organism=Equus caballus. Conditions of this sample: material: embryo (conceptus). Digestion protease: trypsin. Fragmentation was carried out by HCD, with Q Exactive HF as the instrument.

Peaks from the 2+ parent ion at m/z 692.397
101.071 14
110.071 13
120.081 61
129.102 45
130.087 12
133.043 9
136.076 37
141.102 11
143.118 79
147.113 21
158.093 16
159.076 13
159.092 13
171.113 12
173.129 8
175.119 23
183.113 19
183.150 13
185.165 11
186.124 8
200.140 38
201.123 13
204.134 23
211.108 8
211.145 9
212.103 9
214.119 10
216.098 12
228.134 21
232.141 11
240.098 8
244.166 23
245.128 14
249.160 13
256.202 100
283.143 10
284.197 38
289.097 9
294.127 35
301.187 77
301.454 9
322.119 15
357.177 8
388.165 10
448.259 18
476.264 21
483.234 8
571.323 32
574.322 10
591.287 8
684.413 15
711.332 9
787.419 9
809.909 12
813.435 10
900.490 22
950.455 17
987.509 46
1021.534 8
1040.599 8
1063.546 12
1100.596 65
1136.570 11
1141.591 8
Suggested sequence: [+57.0215]-LLLSSEIPIEGR
Match confidence: 85%
Could also be: other [15%]
PTMs: carbamidomethylation on the N-terminus
Backbone bonds with an ion: 8 of 11
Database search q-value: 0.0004
Protein's organism: Equus caballus
Assigned peaks: 256.20: a2; 143.12: a1; 1100.60: y10; 987.51: y9; 284.20: b2; 571.32: y5; 175.12: y1; 900.49: y8; 158.09: y1-NH3; 684.41: y6; 171.11: b1; 232.14: y2